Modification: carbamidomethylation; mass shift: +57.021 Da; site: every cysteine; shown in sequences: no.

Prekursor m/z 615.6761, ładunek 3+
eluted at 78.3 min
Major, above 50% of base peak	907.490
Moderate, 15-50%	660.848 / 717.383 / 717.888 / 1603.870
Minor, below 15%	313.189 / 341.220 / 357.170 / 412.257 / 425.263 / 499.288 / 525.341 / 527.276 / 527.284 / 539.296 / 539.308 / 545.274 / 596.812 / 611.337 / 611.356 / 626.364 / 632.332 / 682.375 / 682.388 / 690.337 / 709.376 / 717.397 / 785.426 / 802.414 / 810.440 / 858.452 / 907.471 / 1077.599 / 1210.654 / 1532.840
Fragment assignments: [(425.263, "y3 +LHR"), (611.337, "y4 +W"), (682.375, "y5 +A"), (810.440, "y6 +Q"), (907.490, "y7 +P"), (1077.599, "y9 +GL"), (539.296, "y9^2"), (596.812, "y10^2 +D"), (632.332, "y11^2 +A"), (660.848, "y12^2 +G"), (717.383, "y13^2 +L"), (1532.840, "y14 +V"), (1603.870, "y15 +A"), (313.189, "b3 +LQA"), (412.257, "b4 +V"), (525.341, "b5 +L"), (341.220, "internal AVLG"), (717.888, "y13^2 M+1")]
Candidate: LQAVLGADGLPQAWLHR (high, 99%)
Mods: none | Precursor error: +0.4 ppm | Matched intensity: 75% | Cleavages seen: 12 of 16 | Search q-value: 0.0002

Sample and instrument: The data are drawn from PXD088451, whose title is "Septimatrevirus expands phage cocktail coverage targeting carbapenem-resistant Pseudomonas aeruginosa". Proteolysis: trypsin. The instrument in this experiment was timsTOF HT.